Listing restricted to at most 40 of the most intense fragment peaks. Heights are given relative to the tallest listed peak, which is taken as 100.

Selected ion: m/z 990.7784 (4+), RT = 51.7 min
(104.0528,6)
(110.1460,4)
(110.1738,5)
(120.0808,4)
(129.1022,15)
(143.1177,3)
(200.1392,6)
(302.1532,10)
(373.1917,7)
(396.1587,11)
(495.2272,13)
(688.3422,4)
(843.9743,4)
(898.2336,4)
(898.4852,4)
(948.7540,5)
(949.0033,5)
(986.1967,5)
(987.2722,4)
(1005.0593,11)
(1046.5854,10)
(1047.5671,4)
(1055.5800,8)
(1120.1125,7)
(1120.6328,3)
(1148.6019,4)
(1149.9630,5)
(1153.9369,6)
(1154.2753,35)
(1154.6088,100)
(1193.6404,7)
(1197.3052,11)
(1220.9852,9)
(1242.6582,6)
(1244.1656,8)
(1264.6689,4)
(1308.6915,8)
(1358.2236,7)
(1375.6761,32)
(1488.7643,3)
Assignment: GLMAKPSGEIIERPITANFREGLSVLEYFISTHGAR
ID confidence: 60%
Runners-up: nothing close
Peak labels: y12-NH3 1375.68, b3 302.15, b4 373.19, y31+++ 1153.94, M immonium 104.05, y12-NH3++ 688.34, F immonium 120.08, a2 143.12, y26++ 1488.76

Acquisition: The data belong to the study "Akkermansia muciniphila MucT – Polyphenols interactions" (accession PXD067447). The sample was sourced from Akkermansia muciniphila ATCC BAA-835. Experimental condition: strain: MucT (ATCC BAA-835); material: cells; medium: basal medium; treatment: vehicle control; time: 21 h. The proteins were cleaved with trypsin. The measurements used Orbitrap Exploris 480 as the mass spectrometer and HCD for fragmentation.